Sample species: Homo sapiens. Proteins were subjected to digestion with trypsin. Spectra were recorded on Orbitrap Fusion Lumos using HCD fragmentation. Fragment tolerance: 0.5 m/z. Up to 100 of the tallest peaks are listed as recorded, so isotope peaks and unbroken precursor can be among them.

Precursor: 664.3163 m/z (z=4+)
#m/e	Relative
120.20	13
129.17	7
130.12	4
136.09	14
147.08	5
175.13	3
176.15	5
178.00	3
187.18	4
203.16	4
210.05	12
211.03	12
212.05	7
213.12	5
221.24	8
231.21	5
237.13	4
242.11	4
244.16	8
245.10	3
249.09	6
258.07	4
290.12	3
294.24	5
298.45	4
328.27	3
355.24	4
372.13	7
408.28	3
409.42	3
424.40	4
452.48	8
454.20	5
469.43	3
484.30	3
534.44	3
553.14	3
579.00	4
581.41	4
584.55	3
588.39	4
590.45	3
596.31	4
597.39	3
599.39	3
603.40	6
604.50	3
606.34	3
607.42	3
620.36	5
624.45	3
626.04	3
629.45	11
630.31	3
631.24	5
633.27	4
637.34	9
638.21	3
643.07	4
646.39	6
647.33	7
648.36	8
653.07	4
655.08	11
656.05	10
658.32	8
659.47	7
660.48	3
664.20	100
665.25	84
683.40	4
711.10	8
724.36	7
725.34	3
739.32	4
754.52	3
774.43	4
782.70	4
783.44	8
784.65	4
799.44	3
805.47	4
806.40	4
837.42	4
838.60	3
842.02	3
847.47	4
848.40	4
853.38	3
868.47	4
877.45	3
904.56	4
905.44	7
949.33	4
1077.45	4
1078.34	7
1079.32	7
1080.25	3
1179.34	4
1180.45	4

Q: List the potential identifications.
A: {"IQKVDVYDEGSYTCSVQTQHEPK": 0.99}

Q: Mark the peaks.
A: 129.17: y(1)-H2O, 136.09: imm(Y), 147.08: y(1), 187.18: y(3)^2+, 242.11: b(2), 244.16: y(2), 355.24: y(3)-H2O, 469.43: b(4), 579.00: y(10)^2+, 629.45: y(11)^2+, 658.32: y(17)^3+, 683.40: b(6), 711.10: y(12)^2+, 739.32: y(6), 754.52: y(13)^2+, 782.70: y(14)^2+, 847.47: y(15)^2+

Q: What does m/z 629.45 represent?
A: You are looking at y(11)^2+ at m/z 629.45, which corresponds to the last 11 residues (TCSVQTQHEPK), charge 2+.

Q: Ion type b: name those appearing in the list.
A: b2, b4 and b6.